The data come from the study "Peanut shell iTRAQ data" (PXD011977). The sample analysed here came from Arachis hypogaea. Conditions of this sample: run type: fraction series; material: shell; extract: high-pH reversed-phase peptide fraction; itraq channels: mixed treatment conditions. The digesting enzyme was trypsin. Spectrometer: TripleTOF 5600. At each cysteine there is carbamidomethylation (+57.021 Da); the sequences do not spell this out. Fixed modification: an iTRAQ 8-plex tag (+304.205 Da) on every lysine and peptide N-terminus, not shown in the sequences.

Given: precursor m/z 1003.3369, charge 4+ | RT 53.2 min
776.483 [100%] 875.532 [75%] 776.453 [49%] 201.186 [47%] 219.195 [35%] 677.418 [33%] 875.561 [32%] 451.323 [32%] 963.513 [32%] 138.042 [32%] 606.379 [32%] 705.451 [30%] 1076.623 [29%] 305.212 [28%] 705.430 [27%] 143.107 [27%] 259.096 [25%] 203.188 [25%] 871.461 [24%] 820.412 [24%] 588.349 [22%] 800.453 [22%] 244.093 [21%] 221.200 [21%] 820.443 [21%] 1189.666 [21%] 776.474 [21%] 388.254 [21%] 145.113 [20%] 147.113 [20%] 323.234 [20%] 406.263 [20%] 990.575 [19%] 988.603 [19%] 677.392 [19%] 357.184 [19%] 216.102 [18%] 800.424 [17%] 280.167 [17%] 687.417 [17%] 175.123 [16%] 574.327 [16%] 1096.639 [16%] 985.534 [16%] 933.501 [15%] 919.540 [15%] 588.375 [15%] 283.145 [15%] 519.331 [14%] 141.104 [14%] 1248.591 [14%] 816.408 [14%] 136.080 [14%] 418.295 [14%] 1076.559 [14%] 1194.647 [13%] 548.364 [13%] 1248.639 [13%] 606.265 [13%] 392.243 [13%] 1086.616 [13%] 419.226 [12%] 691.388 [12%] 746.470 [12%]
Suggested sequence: TLSVAVINESGDINTITEVVDLKAELPEK
Confidence: probable, 90%
Alternatives: -
PTMs: only the fixed ones | Calculated monoisotopic mass: 4009.2603 Da | Precursor error: +14.5 ppm | Matched intensity: 31% | Bond coverage: 11 of 28 | Species: Arachis hypogaea | Observed mass: 4009.318 Da | Residues whose order the peaks leave open: L2-S3, I7-T15, I16-V19, V20-K23, E25-L26, P27-E28
Peak identities: 305.21 [cleaved tag] | 406.26 [b1] | 451.32 [y1] | 588.38 [b3-H2O] | 606.38 [b3] | 677.42 [y3] | 705.45 [b4] | 746.47 [int. LKAE] | 776.48 [b5] | 875.53 [y10++] | 875.56 [b6] | 919.54 [y5] | 990.58 [y6] | 1096.64 [y14++]